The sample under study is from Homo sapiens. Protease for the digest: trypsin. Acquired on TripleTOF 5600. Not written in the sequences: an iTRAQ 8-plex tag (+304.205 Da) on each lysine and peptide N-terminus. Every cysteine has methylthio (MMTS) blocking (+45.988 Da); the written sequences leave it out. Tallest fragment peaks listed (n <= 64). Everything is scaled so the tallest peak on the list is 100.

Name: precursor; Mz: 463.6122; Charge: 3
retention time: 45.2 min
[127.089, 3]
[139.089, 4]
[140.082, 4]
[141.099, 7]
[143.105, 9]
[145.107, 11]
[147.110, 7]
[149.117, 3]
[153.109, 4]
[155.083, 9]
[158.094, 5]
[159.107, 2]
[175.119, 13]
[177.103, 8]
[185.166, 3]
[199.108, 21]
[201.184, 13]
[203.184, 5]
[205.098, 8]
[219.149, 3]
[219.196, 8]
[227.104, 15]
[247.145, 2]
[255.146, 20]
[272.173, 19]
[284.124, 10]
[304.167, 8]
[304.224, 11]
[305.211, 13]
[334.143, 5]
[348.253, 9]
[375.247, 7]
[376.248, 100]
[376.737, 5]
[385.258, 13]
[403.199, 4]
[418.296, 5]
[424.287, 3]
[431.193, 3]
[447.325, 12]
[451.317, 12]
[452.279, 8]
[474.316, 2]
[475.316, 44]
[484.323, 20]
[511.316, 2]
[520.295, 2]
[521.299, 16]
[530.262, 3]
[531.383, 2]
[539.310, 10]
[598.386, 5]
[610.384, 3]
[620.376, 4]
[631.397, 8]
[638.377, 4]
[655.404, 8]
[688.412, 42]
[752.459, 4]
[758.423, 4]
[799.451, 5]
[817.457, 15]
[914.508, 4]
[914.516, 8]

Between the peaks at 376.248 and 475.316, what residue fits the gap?
The gap comes to 99.068. The residue that fits is valine (V), residue mass 99.068.

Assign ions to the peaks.
175.12 → y1 +R
272.17 → y2 +P
385.26 → y3 +I
484.32 → y4 +V
631.40 → y5 +F
688.41 → y6 +G
817.46 → y7 +E
914.51 → y8 +P
376.25 → b1 +A
475.32 → b2 +V
758.42 → b5 +PEG
158.09 → y1-NH3
255.15 → y2-NH3
799.45 → y7-H2O
348.25 → a1
447.33 → a2
177.10 → internal-GF-CO
199.11 → internal-PE-CO
205.10 → internal-GF
219.15 → internal-FV-CO
227.10 → internal-PE
247.15 → internal-FV
284.12 → internal-PEG
304.17 → internal-GFV
431.19 → internal-PEGF
530.26 → internal-PEGFV
305.21 → tag ion

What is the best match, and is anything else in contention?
{"AVPEGFVIPR": "99%"}